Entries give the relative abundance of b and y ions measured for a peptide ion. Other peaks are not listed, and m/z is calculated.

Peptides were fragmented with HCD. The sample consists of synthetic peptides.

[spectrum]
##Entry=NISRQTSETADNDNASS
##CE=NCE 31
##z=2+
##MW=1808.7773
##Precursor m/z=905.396
> 106.050=0.02 y1
> 193.082=0.16 y2
> 228.134=0.26 b2
> 264.119=0.04 y3
> 315.166=0.03 b3
> 378.162=0.05 y4
> 471.267=0.22 b4
> 493.189=0.02 y5
> 509.252=0.05 b9^2
> 544.770=0.02 b10^2
> 599.326=0.21 b5
> 602.284=0.08 b11^2
> 607.232=0.04 y6
> 659.305=0.05 b12^2
> 700.374=0.46 b6
> 716.819=0.26 b13^2
> 722.259=0.04 y7
> 748.316=0.03 y14^2
> 773.840=0.15 b14^2
> 787.406=0.29 b7
> 791.832=0.14 y15^2
> 793.296=0.04 y8
> 809.359=1.00 b15^2
> 852.875=0.04 b16^2
> 894.344=0.05 y9
> 916.448=0.81 b8
> 1017.496=0.43 b9
> 1088.533=0.59 b10
> 1110.418=0.01 y11
> 1203.560=0.44 b11
> 1317.603=0.18 b12
> 1432.630=0.23 b13
> 1495.625=0.03 y14
> 1546.673=0.05 b14
> 1582.658=0.07 y15
> 1617.710=0.03 b15

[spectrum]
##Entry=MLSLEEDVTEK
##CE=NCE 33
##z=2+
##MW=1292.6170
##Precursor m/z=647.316
> 147.113=0.09 y1
> 245.132=0.56 b2
> 276.155=0.08 y2
> 332.164=0.24 b3
> 377.203=0.39 y3
> 476.271=0.20 y4
> 481.737=0.02 y8^2
> 591.298=0.16 y5
> 720.341=0.27 y6
> 849.384=0.45 y7
> 962.468=0.23 y8
> 1049.500=1.00 y9
> 1162.584=0.12 y10

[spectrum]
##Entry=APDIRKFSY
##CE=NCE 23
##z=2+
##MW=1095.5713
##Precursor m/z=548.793
> 169.097=0.08 b2
> 182.081=0.10 y1
> 269.113=0.13 y2
> 284.124=0.14 b3
> 397.208=0.01 b4
> 407.235=0.26 y6^2
> 414.740=0.16 b7^2
> 416.182=0.03 y3
> 458.256=0.30 b8^2
> 464.748=0.26 y7^2
> 513.274=1.00 y8^2
> 544.277=0.03 y4
> 553.309=0.04 b5
> 681.404=0.09 b6
> 700.378=0.06 y5
> 813.462=0.17 y6
> 828.473=0.10 b7
> 928.489=0.21 y7

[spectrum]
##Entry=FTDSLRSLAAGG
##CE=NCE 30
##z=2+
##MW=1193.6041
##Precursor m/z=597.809
> 249.123=0.24 b2
> 364.150=0.09 b3
> 451.182=0.11 b4
> 564.266=0.03 b5
> 631.352=1.00 y7
> 744.436=0.23 y8
> 831.468=0.30 y9
> 946.495=0.67 y10
> 1047.543=0.12 y11

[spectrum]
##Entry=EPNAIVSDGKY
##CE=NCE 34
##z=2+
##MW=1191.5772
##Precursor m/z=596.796
> 182.081=0.09 y1
> 227.103=0.04 b2
> 310.176=0.18 y2
> 341.146=0.04 b3
> 367.198=0.42 y3
> 412.183=0.07 b4
> 482.225=0.18 y4
> 525.267=0.04 b5
> 532.275=0.07 y10^2
> 569.257=0.69 y5
> 668.325=1.00 y6
> 781.409=0.38 y7
> 852.446=0.13 y8
> 966.489=0.11 y9

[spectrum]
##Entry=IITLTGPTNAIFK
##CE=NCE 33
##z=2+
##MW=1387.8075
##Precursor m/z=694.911
> 147.113=0.12 y1
> 227.175=1.00 b2
> 294.181=0.26 y2
> 328.223=0.68 b3
> 395.727=0.14 y7^2
> 407.265=0.11 y3
> 424.237=0.03 y8^2
> 441.307=0.04 b4
> 474.761=0.08 y9^2
> 478.302=0.12 y4
> 542.355=0.04 b5
> 592.345=0.09 y5
> 693.393=0.04 y6
> 790.446=0.44 y7
> 847.467=0.92 y8
> 948.515=1.00 y9
> 982.557=0.02 b10
> 1061.599=0.23 y10
> 1162.647=0.62 y11
> 1275.731=0.02 y12

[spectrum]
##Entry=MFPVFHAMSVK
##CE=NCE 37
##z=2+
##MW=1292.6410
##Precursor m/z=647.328
> 147.113=0.41 y1
> 246.181=0.11 y2
> 279.116=0.24 b2
> 333.213=0.15 y3
> 336.679=0.16 y6^2
> 376.169=0.08 b3
> 410.213=0.30 y7^2
> 459.747=0.10 y8^2
> 464.254=0.26 y4
> 508.273=0.54 y9^2
> 535.291=0.57 y5
> 672.350=0.45 y6
> 819.418=1.00 y7
> 918.487=0.27 y8
> 1015.539=0.65 y9

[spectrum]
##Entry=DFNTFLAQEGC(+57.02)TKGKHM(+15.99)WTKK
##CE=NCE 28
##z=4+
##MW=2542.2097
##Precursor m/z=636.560
> 147.113=0.29 y1
> 263.103=0.59 b2
> 377.146=0.18 b3
> 423.718=0.12 y6^2
> 478.193=0.24 b4
> 493.252=0.12 y12^3
> 578.952=0.12 y14^3
> 602.631=0.59 y15^3
> 640.326=1.00 y16^3
> 689.349=0.71 y17^3
> 723.031=0.41 y18^3
> 739.374=0.35 y12^2
> 761.045=0.59 y19^3
> 803.895=0.41 y13^2
> 867.924=0.29 y14^2
> 903.443=0.65 y15^2
> 959.985=0.41 y16^2
> 1033.519=0.18 y17^2

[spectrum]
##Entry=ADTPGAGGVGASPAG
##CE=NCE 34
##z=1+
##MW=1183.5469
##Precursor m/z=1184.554
> 147.076=0.03 y2
> 187.071=0.02 b2
> 244.129=1.00 y3
> 288.119=0.10 b3
> 331.161=0.32 y4
> 385.172=0.02 b4
> 442.193=0.05 b5
> 459.220=0.05 y6
> 513.230=0.05 b6
> 558.288=0.09 y7
> 570.252=0.06 b7
> 615.310=0.04 y8
> 627.273=0.21 b8
> 672.331=0.05 y9
> 726.342=0.18 b9
> 743.368=0.01 y10
> 783.363=0.10 b10
> 854.400=0.09 b11
> 897.442=0.31 y12
> 941.432=0.07 b12
> 998.490=0.02 y13

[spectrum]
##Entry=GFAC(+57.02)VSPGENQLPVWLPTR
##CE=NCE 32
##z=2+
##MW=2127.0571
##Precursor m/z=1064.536
> 175.119=0.07 y1
> 205.097=0.14 b2
> 276.134=0.17 b3
> 276.167=0.02 y2
> 373.219=0.56 y3
> 436.165=0.06 b4
> 486.303=0.24 y4
> 535.233=0.03 b5
> 622.265=0.09 b6
> 672.383=0.20 y5
> 753.907=0.13 y13^2
> 771.451=0.04 y6
> 797.423=0.03 y14^2
> 868.504=0.86 y7
> 905.382=0.02 b9
> 981.588=0.13 y8
> 1109.647=0.09 y9
> 1223.690=0.15 y10
> 1352.732=0.06 y11
> 1409.754=0.09 y12
> 1506.806=1.00 y13
> 1593.838=0.43 y14
> 1692.907=0.09 y15
> 1852.905=0.01 b17
> 1923.974=0.01 y17

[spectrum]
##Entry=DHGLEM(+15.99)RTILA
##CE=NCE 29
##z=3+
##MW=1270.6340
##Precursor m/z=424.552
> 203.139=0.20 y2
> 253.093=0.54 b2
> 310.115=0.11 b3
> 423.199=0.10 b4
> 428.193=0.10 b7^2
> 478.716=0.99 b8^2
> 535.258=1.00 b9^2
> 552.241=0.06 b5
> 591.800=0.19 b10^2
> 956.425=0.03 b8
> 1069.510=0.03 b9

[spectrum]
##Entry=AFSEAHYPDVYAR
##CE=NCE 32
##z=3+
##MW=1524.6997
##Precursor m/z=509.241
> 175.119=0.07 y1
> 219.113=0.15 b2
> 246.156=0.03 y2
> 306.145=0.02 b3
> 360.687=0.11 y6^2
> 409.219=0.10 y3
> 442.219=0.03 y7^2
> 508.288=0.25 y4
> 510.749=0.20 y8^2
> 546.267=0.11 y9^2
> 610.788=0.04 y10^2
> 623.315=0.08 y5
> 654.304=0.52 y11^2
> 720.367=1.00 y6
> 727.839=0.09 y12^2
> 883.431=0.42 y7
> 1020.490=0.07 y8
> 1091.527=0.02 y9